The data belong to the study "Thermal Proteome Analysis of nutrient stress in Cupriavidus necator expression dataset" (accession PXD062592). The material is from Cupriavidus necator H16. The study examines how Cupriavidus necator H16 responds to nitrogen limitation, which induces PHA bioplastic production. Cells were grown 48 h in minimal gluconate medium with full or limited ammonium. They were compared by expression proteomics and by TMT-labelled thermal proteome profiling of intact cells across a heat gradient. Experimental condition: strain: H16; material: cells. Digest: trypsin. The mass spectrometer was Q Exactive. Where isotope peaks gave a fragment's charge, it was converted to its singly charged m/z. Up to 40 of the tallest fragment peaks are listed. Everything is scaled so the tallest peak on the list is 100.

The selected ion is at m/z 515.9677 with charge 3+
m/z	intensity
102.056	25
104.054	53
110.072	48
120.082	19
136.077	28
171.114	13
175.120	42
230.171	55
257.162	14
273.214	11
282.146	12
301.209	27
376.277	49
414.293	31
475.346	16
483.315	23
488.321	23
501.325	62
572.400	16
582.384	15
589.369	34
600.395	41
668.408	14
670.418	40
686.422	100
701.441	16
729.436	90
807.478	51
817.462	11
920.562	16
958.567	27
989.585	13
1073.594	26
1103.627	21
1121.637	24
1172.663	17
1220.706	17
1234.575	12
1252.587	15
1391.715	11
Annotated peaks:
- y1+, 175.12
- y4+, 488.32
- y5+, 589.37
- y6+, 686.42
- y7+, 817.46
- b1+, 301.21
- b2+, 414.29
- b3+, 501.33
- b4+, 600.40
- b5+, 729.44
- y2-NH3+, 257.16
- y6-H2O+, 668.41
- b3-H2O+, 483.32
- b4-H2O+, 582.38
- a1+, 273.21
- a4+, 572.40
- a5+, 701.44
- immonium E, 102.06
- immonium M, 104.05
- whole tag, 230.17
Best match: [+229.1629]-AISVEMPTTLVR (0.99)
Mods: a TMT 6/10/11-plex tag on the N-terminus; Chemical formula: C65[13C]4H121N16[15N]O20S; Calculated mass: 1544.8799 Da; Precursor error: +0.9 ppm; Intensity explained: 60%; Measured neutral mass: 1544.881 Da; Residues whose order the peaks leave open: T9-V11